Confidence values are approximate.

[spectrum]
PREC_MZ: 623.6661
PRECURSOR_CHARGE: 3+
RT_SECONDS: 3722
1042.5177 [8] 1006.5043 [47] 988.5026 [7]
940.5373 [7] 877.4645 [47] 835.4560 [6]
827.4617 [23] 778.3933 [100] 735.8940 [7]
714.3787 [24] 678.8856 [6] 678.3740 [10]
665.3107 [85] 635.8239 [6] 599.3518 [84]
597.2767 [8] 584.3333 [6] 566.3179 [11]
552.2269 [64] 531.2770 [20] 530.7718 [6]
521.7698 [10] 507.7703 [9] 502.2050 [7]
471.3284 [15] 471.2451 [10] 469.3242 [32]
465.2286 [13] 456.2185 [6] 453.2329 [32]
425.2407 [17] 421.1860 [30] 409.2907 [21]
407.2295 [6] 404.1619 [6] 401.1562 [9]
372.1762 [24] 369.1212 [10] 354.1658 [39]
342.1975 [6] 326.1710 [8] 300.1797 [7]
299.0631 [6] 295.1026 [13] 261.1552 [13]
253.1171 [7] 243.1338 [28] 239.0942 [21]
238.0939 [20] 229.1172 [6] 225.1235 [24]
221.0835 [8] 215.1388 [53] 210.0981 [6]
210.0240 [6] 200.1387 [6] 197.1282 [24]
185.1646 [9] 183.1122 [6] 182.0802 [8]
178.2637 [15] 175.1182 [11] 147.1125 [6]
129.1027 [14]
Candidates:
- (carb)-GHYTIGKEIIDPVLDR, 0.70
- other, 0.30
Neutral mass: 1867.976 Da
Peak assignments: y1+ (175.12) | y5+ (599.35) | y5++ (300.18) | y6+ (714.38) | y7+ (827.46) | b2+ (238.09) | b3+ (401.16) | b4+ (502.21) | b8++ (465.23) | b9++ (521.77) | b11++ (635.82) | b5-H2O+ (597.28) | b8-H2O++ (456.22) | a2+ (210.10) | IDP internal (326.17) | IDPV internal (425.24) | EIID internal (471.25)

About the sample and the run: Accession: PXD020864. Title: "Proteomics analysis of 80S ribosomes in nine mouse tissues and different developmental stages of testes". The sample under study is from Mus musculus. Recorded for this sample: material: brain; time: adult; extract: 80S ribosome (monosome) proteins. The sample was digested using trypsin. Instrument = Orbitrap Fusion Lumos; fragmentation = HCD.